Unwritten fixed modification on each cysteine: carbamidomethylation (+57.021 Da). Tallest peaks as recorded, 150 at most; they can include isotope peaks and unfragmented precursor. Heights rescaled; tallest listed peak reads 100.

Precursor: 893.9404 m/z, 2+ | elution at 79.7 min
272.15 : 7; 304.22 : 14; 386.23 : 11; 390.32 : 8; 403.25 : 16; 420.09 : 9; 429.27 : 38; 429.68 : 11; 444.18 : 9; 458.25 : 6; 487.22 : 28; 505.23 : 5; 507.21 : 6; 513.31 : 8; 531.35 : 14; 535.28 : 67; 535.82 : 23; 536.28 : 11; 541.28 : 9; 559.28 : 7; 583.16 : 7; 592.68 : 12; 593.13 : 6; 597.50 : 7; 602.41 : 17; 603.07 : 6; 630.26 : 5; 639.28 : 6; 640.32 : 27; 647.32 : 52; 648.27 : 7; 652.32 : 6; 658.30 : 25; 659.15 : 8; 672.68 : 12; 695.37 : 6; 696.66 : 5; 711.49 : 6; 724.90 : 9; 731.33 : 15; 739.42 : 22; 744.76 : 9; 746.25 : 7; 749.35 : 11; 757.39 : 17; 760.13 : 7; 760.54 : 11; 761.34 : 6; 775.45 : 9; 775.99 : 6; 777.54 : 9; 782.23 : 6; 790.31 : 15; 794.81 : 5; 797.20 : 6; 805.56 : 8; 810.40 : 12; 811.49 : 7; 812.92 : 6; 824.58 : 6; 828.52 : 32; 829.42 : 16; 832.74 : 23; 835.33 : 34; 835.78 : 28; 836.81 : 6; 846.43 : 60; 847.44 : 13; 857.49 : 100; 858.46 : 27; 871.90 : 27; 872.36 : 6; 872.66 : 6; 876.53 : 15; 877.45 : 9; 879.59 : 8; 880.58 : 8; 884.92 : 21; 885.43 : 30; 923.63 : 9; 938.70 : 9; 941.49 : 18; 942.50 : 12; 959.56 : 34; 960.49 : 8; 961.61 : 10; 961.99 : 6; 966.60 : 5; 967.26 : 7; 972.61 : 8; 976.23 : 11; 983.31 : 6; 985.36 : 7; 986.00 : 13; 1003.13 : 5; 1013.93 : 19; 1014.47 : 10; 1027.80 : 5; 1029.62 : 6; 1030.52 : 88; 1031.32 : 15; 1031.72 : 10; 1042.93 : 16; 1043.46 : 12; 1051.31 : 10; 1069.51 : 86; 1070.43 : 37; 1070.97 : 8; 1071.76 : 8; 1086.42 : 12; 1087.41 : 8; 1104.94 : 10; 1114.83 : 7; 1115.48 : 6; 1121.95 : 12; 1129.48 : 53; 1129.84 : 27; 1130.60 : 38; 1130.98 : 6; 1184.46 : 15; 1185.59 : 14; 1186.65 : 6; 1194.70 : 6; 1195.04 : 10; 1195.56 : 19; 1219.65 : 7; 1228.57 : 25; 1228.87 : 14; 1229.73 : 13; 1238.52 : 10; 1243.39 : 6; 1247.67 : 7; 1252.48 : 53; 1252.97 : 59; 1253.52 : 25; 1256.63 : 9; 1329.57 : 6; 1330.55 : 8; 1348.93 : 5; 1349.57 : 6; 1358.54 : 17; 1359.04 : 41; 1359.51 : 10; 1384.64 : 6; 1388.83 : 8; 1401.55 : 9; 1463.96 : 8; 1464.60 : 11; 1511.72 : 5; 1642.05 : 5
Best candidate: VDDAGTVVALDEAQVER
ID confidence: confident
Modified residues: none
Chemical formula: C74H123N21O30
Theoretical neutral mass: 1785.8745 Da
Intensity explained: 29%
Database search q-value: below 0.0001
Protein: Bromo domain-containing protein (AB1Y20_020701, A0AB34JYT2)
Protein positions: 150-166
Taxon: Prymnesium parvum
Measured neutral mass: 1785.866 Da
Peak identities: 304.22 y2 | 386.23 y3-17 | 403.25 y3 | 458.25 b5 | 513.31 y4-18 | 531.35 y4 | 541.28 b6-18 | 559.28 b6 | 602.41 y5 | 630.26 a7 | 640.32 b7-18 | 658.30 b7 | 659.15 b7 M+1 | 731.33 y6 | 739.42 b8-18 | 757.39 b8 | 810.40 b9-18 | 811.49 b9-18 M+1 | 828.52 b9 | 829.42 b9 M+1 | 846.43 y7 | 847.44 y7 M+1 | 885.43 p-18^2+ | 923.63 b10-18 | 941.49 b10 | 942.50 b10 M+1 | 959.56 y8 | 960.49 y8 M+1 | 1030.52 y9 | 1031.32 y9 M+1 | 1129.48 y10 | 1228.57 y11 | 1256.63 b13 | 1384.64 b14

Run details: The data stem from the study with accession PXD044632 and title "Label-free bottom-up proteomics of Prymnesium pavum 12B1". The origin of the sample is Prymnesium parvum. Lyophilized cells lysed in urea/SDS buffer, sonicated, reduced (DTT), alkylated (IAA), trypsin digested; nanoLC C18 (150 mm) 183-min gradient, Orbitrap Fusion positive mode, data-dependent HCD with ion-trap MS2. Protease for the digest: trypsin. The instrument in this experiment was Orbitrap Fusion; ions were fragmented by CID. Fragment tolerance: 0.5 m/z.